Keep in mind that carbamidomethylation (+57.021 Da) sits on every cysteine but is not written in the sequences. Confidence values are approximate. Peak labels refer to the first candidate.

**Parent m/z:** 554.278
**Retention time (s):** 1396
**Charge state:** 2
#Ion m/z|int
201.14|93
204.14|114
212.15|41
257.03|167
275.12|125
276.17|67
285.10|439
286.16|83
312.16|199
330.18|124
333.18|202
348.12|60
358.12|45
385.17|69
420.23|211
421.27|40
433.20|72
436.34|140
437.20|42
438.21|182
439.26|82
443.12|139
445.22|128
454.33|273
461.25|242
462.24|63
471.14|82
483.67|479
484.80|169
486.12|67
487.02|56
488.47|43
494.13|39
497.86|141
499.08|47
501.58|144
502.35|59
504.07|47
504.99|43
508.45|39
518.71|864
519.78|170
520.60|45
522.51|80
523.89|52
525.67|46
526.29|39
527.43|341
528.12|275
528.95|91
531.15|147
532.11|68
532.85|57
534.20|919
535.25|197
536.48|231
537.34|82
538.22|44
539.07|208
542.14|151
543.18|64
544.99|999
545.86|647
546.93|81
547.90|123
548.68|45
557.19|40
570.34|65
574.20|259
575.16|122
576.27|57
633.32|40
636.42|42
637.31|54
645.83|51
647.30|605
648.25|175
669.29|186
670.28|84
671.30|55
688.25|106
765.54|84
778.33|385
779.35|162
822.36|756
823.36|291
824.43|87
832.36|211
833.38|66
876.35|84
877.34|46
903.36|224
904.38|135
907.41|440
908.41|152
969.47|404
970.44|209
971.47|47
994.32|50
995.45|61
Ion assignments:
201.14 b2
276.17 y2
312.16 b3-H2O
330.18 b3
333.18 y3
420.23 y4
421.27 y4 iso1
433.20 a4
443.12 b4-H2O
454.33 y8²⁺
461.25 b4
462.24 b4 iso1
497.86 y9²⁺
534.20 y5
535.25 y5 iso1
544.99 precursor-H2O²⁺
574.20 b5
575.16 b5 iso1
647.30 y6
648.25 y6 iso1
688.25 b6
778.33 y7
779.35 y7 iso1
832.36 b8
833.38 b8 iso1
907.41 y8
908.41 y8 iso1
Suggested sequence: LSEMINSGTR (99%)
Mods: none
Chemical formula: C44H78N14O17S
Calculated mass: 1106.5390 Da
Bonds covered: 8 of 9
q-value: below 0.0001
Source protein: CRISPR-associated protein Csh1 (B2M23_03885, A0AAC9QSA1)
Position in protein: 457-466
Species: Eubacterium limosum
Order taken from the database: T9-R10

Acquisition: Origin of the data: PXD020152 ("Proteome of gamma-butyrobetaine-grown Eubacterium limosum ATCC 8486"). Species sampled: Eubacterium limosum. Recorded for this sample: strain: ATCC 8486; genome: CP019962.1; material: cells; treatment: gamma-butyrobetaine as growth substrate; dose: 50 mM; medium: defined anaerobic low salt medium. Digest: trypsin. The peptides were measured on Orbitrap Fusion. Fragment m/z values are accurate only to about 0.5.